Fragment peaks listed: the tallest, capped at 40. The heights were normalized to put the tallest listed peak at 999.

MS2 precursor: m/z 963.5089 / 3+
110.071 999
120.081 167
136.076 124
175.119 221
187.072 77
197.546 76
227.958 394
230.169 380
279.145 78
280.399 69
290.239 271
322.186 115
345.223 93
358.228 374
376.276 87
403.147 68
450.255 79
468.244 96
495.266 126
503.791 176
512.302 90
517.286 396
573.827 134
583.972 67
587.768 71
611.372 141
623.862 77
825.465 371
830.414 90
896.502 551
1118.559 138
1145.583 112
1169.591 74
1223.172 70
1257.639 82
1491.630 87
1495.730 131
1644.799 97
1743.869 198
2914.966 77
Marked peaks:
110.071 H immonium
175.119 y1
187.072 internal-DA
230.169 tag ion
322.186 internal-AHL
345.223 y3
358.228 b1
468.244 internal-PGVVD
512.302 b3
517.286 b8^2+
573.827 b9^2+
611.372 b4
825.465 b6
896.502 b7
1118.559 y10
1257.639 y23-NH3^2+
Rank 1: (+229.16)-QPGVVDAHLVM(+15.99)HQLTC(+57.02)NGVLEGIR - probable
Theoretical neutral mass: 2887.5000 Da; Precursor error: +1.7 ppm; Explained intensity: 60%; Neutral mass: 2887.505 Da; Order not shown by the fragments: P2-G3, V5-D6, V10-L14, T15-E21, G22-I23

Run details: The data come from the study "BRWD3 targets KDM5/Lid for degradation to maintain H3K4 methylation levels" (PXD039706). Source species: Drosophila melanogaster. The digestion used trypsin. MS/MS on Orbitrap Fusion, fragmentation by HCD.